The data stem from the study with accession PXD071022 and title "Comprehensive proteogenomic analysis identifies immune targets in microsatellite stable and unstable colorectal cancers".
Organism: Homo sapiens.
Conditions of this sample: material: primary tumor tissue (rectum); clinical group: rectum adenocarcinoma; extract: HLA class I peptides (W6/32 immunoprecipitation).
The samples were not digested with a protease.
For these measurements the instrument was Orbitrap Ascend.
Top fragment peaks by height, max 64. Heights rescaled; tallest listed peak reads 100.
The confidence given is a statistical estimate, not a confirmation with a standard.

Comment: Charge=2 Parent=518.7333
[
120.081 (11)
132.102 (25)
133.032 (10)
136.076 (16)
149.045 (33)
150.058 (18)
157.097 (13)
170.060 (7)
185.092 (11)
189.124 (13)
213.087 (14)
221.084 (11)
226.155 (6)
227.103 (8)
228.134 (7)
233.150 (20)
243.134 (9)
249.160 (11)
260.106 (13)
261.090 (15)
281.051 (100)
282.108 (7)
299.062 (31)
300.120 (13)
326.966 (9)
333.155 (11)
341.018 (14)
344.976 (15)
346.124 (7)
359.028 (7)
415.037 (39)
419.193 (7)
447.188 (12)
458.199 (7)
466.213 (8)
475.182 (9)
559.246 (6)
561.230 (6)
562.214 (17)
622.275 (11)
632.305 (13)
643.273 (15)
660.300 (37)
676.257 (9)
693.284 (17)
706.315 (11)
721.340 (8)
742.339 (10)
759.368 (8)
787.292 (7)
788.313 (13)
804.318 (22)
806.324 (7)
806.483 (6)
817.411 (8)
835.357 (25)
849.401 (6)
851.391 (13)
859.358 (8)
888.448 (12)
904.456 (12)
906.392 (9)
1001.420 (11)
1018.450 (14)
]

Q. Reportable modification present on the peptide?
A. No modification to report.

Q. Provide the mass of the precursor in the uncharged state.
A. Using (m/z − 1.00728) × 2, the mass is 1035.452 Da.

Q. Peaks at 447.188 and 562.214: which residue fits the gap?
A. Subtraction gives 115.026, which matches the residue mass of aspartate (D) (115.027).

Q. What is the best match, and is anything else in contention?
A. SPDFDNQTL (99%)

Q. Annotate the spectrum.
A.
* 120.081 = imm F
* 132.102 = y1+
* 157.097 = a2+
* 185.092 = b2+
* 233.150 = y2+
* 282.108 = b3-H2O+
* 300.120 = b3+
* 419.193 = a4+
* 447.188 = b4+
* 475.182 = int. PDFD
* 562.214 = b5+
* 676.257 = b6+
* 787.292 = b7-NH3+
* 804.318 = b7+

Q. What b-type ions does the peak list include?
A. b2, b3, b4, b5, b6 and b7.

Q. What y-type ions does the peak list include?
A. y1 and y2.

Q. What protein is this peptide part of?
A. Microspherule protein 1 (MCRS1, Q96EZ8), residues 338 to 346.